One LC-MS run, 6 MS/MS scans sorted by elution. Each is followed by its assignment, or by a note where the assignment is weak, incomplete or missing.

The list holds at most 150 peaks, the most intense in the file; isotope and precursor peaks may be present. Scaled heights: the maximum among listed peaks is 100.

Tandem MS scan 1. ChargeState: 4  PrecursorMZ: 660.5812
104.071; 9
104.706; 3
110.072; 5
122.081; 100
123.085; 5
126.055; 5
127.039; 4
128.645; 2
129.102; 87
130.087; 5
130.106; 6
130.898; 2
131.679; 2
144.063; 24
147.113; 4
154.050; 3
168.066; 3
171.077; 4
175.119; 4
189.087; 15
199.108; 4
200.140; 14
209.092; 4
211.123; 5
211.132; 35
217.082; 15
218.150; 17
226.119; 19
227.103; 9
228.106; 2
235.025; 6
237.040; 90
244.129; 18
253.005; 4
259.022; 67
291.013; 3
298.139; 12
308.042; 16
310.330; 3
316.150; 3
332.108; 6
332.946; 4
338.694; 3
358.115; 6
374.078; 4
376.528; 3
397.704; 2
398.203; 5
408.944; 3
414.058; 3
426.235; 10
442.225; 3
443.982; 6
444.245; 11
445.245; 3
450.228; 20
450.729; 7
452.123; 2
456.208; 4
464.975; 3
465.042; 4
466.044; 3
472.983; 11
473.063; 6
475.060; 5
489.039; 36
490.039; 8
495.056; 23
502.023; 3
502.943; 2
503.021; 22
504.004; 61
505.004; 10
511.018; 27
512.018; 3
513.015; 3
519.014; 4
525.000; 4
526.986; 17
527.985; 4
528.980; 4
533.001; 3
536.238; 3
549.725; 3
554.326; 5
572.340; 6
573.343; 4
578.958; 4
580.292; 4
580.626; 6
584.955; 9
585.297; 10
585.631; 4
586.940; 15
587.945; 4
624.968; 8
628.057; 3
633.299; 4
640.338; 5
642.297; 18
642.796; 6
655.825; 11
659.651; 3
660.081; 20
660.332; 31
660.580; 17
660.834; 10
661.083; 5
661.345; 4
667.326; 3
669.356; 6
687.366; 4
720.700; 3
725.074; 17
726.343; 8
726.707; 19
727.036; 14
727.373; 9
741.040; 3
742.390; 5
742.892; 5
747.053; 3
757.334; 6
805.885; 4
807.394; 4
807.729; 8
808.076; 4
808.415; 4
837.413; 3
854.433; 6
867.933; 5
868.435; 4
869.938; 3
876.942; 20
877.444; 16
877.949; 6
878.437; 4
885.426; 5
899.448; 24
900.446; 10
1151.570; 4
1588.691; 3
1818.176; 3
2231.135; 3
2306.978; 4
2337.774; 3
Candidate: SEDKPEAKPGDKQEAKPDDKPEAK with an M+2 precursor
Est. probability: 0.99
Formula: C111H181N31O43 | Intensity explained: 36% | Backbone bonds with an ion: 13 of 23
Assignments:
y1-H2O: 129.102
prec++++ M+1: 660.332
y8: 899.448
y16++: 876.942
y8++: 450.228
prec++++: 660.081
y20+++: 726.707
prec++++ M+2: 660.580
y2: 218.150
y16++ M+1: 877.444
a2: 189.087
b2: 217.082
y2-H2O: 200.140
y20+++ M+1: 727.036
int(PEA): 298.139
y4: 444.245
prec-NH3++++: 655.825
prec++++ M+3: 660.834
y4-H2O: 426.235
y8 M+1: 900.446
y20+++ M+2: 727.373
b22+++ M+1: 807.729
y8++ M+1: 450.729
y16++ M+2: 877.949
b3: 332.108
y5: 572.340
b7: 757.334
y1-H2O M+1: 130.106
y6-H2O: 669.356
b16+++ M+1: 580.626
y16-H2O++: 867.933
b8: 885.426
y13++: 742.390
int(KPGD): 398.203
y13++ M+1: 742.892
y1-NH3: 130.087
y5-H2O: 554.326
y1: 147.113
b22+++: 807.394
b15++: 805.885
b16+++: 580.292
y5 M+1: 573.343
y6: 687.366
b12-NH3++: 633.299
int(KPDD): 456.208
y16-H2O++ M+1: 868.435
y4 M+1: 445.245
b16++: 869.938

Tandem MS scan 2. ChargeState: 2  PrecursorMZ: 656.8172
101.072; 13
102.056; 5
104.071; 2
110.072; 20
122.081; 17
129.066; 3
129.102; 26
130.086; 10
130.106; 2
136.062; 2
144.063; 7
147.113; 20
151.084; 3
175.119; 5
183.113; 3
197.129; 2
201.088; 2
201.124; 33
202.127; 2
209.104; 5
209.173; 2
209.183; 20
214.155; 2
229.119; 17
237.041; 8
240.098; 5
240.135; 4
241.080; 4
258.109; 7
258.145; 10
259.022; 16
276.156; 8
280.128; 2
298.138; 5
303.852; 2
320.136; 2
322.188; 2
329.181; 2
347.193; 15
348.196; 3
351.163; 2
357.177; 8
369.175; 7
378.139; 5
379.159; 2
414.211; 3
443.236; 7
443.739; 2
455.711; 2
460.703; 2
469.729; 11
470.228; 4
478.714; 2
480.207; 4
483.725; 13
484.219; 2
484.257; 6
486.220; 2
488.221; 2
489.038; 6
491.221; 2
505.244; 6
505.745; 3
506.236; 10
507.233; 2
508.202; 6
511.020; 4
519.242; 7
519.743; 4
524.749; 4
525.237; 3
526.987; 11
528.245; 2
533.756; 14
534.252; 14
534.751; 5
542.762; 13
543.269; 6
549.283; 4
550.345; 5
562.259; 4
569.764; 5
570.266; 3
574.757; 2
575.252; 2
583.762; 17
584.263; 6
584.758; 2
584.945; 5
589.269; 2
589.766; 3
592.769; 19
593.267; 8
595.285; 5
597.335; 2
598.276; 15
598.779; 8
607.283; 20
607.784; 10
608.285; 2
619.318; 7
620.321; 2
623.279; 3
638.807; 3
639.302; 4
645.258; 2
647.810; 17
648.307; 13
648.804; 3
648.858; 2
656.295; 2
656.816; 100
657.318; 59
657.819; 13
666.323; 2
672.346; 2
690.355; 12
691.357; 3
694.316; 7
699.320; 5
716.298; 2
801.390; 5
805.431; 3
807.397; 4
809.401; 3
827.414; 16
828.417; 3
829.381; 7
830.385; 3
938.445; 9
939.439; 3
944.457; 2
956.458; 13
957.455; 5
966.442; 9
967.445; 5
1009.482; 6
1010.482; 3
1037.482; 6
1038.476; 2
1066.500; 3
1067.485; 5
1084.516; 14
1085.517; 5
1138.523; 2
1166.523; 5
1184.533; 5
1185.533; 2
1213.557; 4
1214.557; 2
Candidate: no peptide assigned

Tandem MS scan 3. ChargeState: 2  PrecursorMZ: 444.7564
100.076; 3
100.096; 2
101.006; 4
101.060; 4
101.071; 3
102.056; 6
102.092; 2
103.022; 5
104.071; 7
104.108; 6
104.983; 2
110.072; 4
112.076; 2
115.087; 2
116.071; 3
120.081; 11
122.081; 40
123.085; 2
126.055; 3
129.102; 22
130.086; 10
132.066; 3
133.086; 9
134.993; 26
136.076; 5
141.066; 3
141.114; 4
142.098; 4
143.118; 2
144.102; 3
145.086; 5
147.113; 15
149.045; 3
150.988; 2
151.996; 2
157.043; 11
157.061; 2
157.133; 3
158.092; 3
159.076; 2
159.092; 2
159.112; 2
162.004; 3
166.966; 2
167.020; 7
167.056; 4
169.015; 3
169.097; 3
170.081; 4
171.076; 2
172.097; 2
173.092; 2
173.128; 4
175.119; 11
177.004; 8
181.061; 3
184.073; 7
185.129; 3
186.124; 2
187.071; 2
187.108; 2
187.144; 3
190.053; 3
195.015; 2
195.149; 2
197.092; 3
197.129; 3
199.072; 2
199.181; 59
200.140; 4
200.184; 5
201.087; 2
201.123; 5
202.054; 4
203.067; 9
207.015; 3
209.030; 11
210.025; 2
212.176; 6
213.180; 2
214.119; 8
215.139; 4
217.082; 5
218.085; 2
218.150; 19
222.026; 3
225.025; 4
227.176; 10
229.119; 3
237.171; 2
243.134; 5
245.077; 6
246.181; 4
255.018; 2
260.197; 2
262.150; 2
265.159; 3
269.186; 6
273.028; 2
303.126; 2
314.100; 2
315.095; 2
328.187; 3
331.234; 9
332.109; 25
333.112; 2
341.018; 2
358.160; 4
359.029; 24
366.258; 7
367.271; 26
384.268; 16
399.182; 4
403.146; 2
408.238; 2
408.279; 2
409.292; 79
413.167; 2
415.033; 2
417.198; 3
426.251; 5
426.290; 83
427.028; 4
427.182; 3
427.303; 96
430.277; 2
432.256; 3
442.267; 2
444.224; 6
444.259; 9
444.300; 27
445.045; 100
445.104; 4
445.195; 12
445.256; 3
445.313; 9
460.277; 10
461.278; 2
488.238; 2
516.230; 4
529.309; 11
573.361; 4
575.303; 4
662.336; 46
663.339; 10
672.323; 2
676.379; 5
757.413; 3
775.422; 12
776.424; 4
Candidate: LLSDELAK
Est. probability: 0.98
Formula: C39H69N9O14 | Error: +2.1 ppm | Intensity explained: 24% | Backbone bonds with an ion: 7 of 7
Assignments:
a2: 199.181
y6: 662.336
int(SDE): 332.109
y1-H2O: 129.102
y2: 218.150
y1: 147.113
int(LSDE): 445.195
y7: 775.422
b2: 227.176
y6 M+1: 663.339
y1-NH3: 130.086
y4: 460.277
y3: 331.234
Imm-E: 102.056
y2-NH3: 201.123
a2 M+1: 200.184
int(DEL): 358.160
y2-H2O: 200.140
y5: 575.303
y7 M+1: 776.424
y7-H2O: 757.413
int(SDE) M+1: 333.112
y4-H2O: 442.267
y4 M+1: 461.278
int(SDE-H2O): 314.100

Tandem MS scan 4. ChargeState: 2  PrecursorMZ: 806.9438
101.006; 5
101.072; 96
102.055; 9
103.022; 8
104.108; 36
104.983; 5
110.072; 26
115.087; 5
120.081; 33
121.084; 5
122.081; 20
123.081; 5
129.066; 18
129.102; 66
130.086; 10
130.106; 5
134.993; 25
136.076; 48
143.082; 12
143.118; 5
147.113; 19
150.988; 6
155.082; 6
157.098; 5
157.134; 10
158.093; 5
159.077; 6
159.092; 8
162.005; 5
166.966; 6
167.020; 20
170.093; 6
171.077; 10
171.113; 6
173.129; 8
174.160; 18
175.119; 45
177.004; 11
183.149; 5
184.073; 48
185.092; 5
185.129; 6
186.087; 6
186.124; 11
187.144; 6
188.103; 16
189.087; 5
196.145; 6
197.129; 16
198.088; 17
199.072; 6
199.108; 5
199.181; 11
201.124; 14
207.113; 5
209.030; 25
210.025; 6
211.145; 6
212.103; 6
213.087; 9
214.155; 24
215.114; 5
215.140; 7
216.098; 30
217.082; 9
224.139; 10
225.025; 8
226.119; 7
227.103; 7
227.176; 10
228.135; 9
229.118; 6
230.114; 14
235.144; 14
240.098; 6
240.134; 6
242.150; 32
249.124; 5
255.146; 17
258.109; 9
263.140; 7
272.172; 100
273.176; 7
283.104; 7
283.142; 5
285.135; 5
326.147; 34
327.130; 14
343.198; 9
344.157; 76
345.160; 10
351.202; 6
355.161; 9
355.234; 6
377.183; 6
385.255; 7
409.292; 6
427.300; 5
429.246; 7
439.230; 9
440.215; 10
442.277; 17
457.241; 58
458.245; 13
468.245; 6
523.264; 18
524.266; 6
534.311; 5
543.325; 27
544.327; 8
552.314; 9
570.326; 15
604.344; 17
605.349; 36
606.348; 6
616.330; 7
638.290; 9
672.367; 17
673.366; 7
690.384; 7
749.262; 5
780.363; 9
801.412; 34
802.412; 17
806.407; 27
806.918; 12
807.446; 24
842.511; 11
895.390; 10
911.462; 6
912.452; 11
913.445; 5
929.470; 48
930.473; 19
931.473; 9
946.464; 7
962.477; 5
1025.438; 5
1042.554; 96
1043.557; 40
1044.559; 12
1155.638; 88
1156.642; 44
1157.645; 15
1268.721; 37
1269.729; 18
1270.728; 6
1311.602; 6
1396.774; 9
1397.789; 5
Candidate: NTQIILQEETGIPR with an M+1 precursor
Est. probability: 0.99
Formula: C69H118N20O24 | Intensity explained: 57% | Backbone bonds with an ion: 12 of 13
Assignments:
y2: 272.172
y9: 1042.554
Imm-Q: 101.072
y10: 1155.638
b3: 344.157
b4: 457.241
y8: 929.470
y1: 175.119
y10 M+1: 1156.642
y9 M+1: 1043.557
y11: 1268.721
y7: 801.412
b3-H2O: 326.147
int(QI): 242.150
b2: 216.098
y5: 543.325
int(QI-CO): 214.155
y8 M+1: 930.473
y11 M+1: 1269.729
y4: 442.277
y6: 672.367
b2-H2O: 198.088
y2-NH3: 255.146
y7 M+1: 802.412
a2: 188.103
b5: 570.326
y10 M+2: 1157.645
b3-NH3: 327.130
int(TQ): 230.114
b4 M+1: 458.245
y9 M+2: 1044.559
y8-NH3: 912.452
int(II-CO): 199.181
b4-NH3: 440.215
b3 M+1: 345.160
int(II): 227.176
int(TQI): 343.198
y12: 1396.774
int(QE): 258.109
b4-H2O: 439.230
Imm-E: 102.055
y8 M+2: 931.473
b5-H2O: 552.314
y5 M+1: 544.327
y3: 385.255
y6 M+1: 673.366
a4: 429.246
y2 M+1: 273.176
y12-NH3++: 690.384
y8-H2O: 911.462
int(QE-H2O): 240.098
int(TG): 159.077
int(QII): 355.234
int(IP): 211.145
int(GI): 171.113
b2-NH3: 199.072
y11 M+2: 1270.728
int(TQ-H2O): 212.103
y1-NH3: 158.093
int(GI-CO): 143.118
int(IP-CO): 183.149
y12 M+1: 1397.789

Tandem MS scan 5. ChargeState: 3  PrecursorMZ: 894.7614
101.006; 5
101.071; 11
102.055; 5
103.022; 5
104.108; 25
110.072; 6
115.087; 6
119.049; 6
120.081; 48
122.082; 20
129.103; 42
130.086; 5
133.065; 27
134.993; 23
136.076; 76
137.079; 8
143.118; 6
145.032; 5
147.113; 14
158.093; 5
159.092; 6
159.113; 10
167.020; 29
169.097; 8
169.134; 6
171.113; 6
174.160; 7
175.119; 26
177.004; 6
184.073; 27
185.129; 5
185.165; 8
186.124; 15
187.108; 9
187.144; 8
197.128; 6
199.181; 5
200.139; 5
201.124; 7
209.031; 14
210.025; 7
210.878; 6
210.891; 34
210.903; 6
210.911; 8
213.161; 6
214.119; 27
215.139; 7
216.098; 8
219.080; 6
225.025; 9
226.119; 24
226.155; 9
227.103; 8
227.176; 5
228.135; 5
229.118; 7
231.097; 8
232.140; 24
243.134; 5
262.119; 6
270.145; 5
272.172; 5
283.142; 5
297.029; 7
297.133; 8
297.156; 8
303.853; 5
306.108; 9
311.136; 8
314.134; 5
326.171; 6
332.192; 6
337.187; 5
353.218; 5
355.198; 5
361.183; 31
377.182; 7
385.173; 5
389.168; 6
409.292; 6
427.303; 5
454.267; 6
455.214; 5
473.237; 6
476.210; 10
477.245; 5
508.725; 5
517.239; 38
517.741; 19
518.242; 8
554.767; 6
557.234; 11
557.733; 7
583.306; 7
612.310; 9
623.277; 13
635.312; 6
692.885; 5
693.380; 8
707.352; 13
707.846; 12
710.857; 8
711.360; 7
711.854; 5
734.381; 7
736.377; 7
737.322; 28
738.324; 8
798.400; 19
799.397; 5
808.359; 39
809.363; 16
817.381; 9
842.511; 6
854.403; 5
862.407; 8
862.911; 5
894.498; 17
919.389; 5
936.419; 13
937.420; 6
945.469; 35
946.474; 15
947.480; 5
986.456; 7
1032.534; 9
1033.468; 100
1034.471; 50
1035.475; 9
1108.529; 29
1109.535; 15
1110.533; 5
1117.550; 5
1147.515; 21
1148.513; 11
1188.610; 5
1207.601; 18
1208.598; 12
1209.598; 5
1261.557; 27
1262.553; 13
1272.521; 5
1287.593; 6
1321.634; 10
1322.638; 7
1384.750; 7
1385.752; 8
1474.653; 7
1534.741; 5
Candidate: KPEVETNFYVNVNNPQANFDEGR with an M+1 precursor
Est. probability: 0.99
Formula: C117H173N33O40 | Intensity explained: 58% | Backbone bonds with an ion: 20 of 22
Assignments:
y9: 1033.468
Imm-Y: 136.076
y9 M+1: 1034.471
Imm-F: 120.081
y7: 808.359
y9++: 517.239
b8: 945.469
y3: 361.183
b9: 1108.529
y6: 737.322
y11: 1261.557
int(VN): 214.119
y1: 175.119
int(PQ): 226.119
y2: 232.140
y10: 1147.515
y9++ M+1: 517.741
b7: 798.400
b10: 1207.601
y7 M+1: 809.363
b8 M+1: 946.474
int(VN-CO): 186.124
b9 M+1: 1109.535
y11 M+1: 1262.553
y8: 936.419
y5: 623.277
b10 M+1: 1208.598
Imm-Q: 101.071
y10 M+1: 1148.513
b11: 1321.634
y4: 476.210
b2: 226.155
y9 M+2: 1035.475
b12++: 710.857
int(PQA): 297.156
int(ET): 231.097
y6 M+1: 738.324
b3-H2O++: 169.097
y9++ M+2: 518.242
int(TN): 216.098
int(PE): 227.103
Imm-Y M+1: 137.079
int(EV-CO): 201.124
int(YVN): 377.182
b5: 583.306
b12++ M+1: 711.360
int(EV): 229.118
b11 M+1: 1322.638
b9++: 554.767
b8++: 473.237
y8 M+1: 937.420
b4: 454.267
int(NF): 262.119
int(PEV): 326.171
y9-NH3++: 508.725
int(PEVE): 455.214
b3-H2O: 337.187
Imm-E: 102.055
b13: 1534.741
b8 M+2: 947.480
y1-NH3: 158.093
b10 M+2: 1209.598
b7 M+1: 799.397
y8-NH3: 919.389
b9 M+2: 1110.533
b3: 355.198

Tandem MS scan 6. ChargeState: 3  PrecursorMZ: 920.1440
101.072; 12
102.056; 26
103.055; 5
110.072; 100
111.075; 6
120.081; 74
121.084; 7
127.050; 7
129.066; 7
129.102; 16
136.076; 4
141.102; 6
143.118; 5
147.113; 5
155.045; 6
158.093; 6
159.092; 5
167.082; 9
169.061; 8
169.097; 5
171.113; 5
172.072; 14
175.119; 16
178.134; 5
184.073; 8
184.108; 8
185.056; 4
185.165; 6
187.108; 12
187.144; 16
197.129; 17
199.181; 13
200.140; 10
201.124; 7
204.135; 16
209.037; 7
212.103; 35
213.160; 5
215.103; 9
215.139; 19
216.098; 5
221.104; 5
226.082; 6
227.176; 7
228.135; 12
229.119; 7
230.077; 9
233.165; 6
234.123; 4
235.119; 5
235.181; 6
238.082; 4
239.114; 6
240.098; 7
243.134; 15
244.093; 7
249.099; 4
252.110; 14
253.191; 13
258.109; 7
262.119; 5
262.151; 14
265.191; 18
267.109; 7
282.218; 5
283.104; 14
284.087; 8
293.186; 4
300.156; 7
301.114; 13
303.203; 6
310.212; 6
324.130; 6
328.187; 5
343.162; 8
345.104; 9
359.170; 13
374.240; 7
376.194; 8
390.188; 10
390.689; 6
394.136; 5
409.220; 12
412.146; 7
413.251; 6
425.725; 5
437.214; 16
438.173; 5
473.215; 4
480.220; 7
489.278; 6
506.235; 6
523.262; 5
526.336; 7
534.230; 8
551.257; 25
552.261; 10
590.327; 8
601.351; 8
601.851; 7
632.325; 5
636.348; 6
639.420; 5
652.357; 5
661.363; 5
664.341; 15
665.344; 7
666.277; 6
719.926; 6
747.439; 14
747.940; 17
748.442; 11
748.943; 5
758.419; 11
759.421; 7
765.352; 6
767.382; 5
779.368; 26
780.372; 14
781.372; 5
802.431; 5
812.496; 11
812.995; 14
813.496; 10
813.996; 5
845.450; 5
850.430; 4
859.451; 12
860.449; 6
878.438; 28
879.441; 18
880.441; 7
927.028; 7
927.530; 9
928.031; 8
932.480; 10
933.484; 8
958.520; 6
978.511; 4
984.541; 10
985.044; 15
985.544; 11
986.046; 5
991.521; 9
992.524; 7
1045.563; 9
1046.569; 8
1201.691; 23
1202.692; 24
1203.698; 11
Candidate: ILSGELDHLPEVAFFMVGGIEEAVGK with an M+1 precursor
Est. probability: 0.85
Formula: C126H197N29O38S | Intensity explained: 23% | Backbone bonds with an ion: 9 of 25
Assignments:
Imm-H: 110.072
Imm-F: 120.081
Imm-E: 102.056
y2: 204.135
y1-H2O: 129.102
a2: 199.181
y2-NH3: 187.108
int(GGI): 228.135
y9: 859.451
b2: 227.176
Imm-F M+1: 121.084
y4: 374.240
int(GEL): 300.156
y9 M+1: 860.449
y3: 303.203
y10: 958.520
Imm-H M+1: 111.075
y1: 147.113
y8: 802.431
y6: 632.325

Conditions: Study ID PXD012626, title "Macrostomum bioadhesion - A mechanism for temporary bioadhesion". Species of origin: Macrostomum lignano. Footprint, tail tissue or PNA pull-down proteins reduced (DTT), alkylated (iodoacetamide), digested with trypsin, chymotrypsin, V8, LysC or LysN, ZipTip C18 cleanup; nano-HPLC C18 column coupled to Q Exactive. The sample: strain: DV1. Digestion was done with trypsin. Instrument: Q Exactive; fragmentation: HCD.